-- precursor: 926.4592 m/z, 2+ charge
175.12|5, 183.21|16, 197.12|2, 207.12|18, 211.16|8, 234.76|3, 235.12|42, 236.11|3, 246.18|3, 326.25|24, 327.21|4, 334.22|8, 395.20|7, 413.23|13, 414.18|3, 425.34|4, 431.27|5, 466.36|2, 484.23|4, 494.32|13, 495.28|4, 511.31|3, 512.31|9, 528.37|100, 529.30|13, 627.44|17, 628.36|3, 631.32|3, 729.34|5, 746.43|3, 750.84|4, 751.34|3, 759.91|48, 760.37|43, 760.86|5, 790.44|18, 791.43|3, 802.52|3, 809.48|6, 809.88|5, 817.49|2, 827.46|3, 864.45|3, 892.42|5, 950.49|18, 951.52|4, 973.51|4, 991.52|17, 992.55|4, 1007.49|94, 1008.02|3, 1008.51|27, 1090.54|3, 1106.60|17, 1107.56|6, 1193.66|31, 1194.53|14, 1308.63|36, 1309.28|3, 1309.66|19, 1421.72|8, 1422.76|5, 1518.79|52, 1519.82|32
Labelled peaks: y1+ +R 175.12; y2+ +A 246.18; y6+ 528.37; y7+ +V 627.44; y8+ +Y 790.44; y9+ +C(cam) 950.49; y10+ +G 1007.49; y11+ +V 1106.60; y12+ +S 1193.66; y13+ +D 1308.63; y15+ +PI 1518.79; y15++ 759.91; y16++ +V 809.48; b2+ +SF 235.12; b3+ +V 334.22; b7+ 746.43; y6-NH3+ 511.31; b7-NH3+ 729.34; b8-H2O+ 827.46; a2+ 207.12; a6+ 631.32; a8+ 817.49; b4-H2O+ or y5-H2O+ 413.23; y6+ isotope 529.30; y7+ isotope 628.36; y8+ isotope 791.43; y9+ isotope 951.52; y11+ isotope 1107.56; y12+ isotope 1194.53; y15+ isotope 1519.82
Peptide: SFVPIDSVGC(cam)YVPGGAAR 99%
Molecular formula: C82H126N22O25S | Monoisotopic mass: 1850.8985 Da | Precursor mass error: +2.9 ppm | Explained intensity: 69% | Bond coverage: 12 of 17 | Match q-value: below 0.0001 | Source protein: Histidinol dehydrogenase (Nmar_1558, A9A5X6) | Taxon: Nitrosopumilus maritimus | Order not fixed by the main ion series: S1-F2, P4-I5, P13-A16

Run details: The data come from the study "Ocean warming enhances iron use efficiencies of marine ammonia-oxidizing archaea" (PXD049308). The biological material was derived from Nitrosopumilus maritimus SCM1. The study asks how growth temperature and iron availability interact to shape iron requirements and iron use efficiency in the marine ammonia-oxidizing archaeon Nitrosopumilus maritimus SCM1. Cultures were grown at 23, 27 and 32 °C under low-iron (250 nM) and high-iron (1.25 µM) conditions, and whole-cell proteomes were compared. Conditions of this sample: strain: SCM1; material: whole cells; medium: trace metal clean medium with 1 mM ammonia. Proteins were proteolysed with trypsin. The data come from Orbitrap Fusion. Fragment tolerance: 0.5 m/z.